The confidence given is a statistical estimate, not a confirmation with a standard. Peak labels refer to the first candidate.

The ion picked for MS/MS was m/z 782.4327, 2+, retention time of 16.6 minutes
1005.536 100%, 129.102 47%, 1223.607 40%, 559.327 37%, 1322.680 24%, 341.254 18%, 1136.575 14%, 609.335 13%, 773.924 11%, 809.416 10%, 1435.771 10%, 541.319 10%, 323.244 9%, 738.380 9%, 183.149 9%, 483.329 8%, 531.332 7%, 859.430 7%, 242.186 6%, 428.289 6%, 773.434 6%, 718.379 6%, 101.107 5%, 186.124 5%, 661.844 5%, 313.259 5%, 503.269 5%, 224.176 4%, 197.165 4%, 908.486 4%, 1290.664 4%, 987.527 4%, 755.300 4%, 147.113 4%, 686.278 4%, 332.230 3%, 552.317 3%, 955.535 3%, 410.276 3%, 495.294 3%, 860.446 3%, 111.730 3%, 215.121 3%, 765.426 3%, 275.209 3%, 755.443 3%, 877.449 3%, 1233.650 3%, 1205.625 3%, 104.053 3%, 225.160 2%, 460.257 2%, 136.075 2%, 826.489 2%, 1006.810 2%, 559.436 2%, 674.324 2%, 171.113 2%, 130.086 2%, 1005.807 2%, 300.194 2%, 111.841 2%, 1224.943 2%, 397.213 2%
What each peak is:
y1 +K 147.113
y2 +K 275.209
y3 +G 332.230
y4 +Y 495.294
y5 +G 552.317
y6 +G 609.335
y7 +E 738.380
y8 +A 809.416
y9 +V 908.486
y10 +P 1005.536
y10^2 503.269
y11 +M 1136.575
y12 +S 1223.607
y13 +V 1322.680
y13^2 661.844
y14 +L 1435.771
y14^2 718.379
b2 +KL 242.186
b3 +V 341.254
b4 +S 428.289
b5 +M 559.327
b7 +PV 755.443
b8 +A 826.489
b9 +E 955.535
y1-H2O 129.102
y1-NH3 130.086
y10-H2O 987.527
b2-H2O 224.176
b2-NH3 225.160
b3-H2O 323.244
b4-H2O 410.276
b5-H2O 541.319
a1 101.107
a3 313.259
a5 531.332
prec-H2O^2 773.434
prec-NH3^2 773.924
int(VA) 171.113
int(GK) 186.124
int(LVS) 300.194
M immonium 104.053
Y immonium 136.075
Proposed peptides:
  KLVSMPVAEGGYGKK, 99%
Calculated monoisotopic mass: 1562.8490 Da | Backbone bonds with an ion: 14 of 14 | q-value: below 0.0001 | Organism: Akkermansia muciniphila | Precursor neutral mass: 1562.851 Da | Order taken from the database: none

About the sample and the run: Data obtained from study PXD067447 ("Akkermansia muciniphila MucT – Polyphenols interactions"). Species: Akkermansia muciniphila ATCC BAA-835. Sample conditions: strain: MucT (ATCC BAA-835); material: cells; medium: basal medium; treatment: vehicle control; time: 12 h. Peptides were produced with trypsin as the protease. Run on Orbitrap Exploris 480, fragmented with HCD.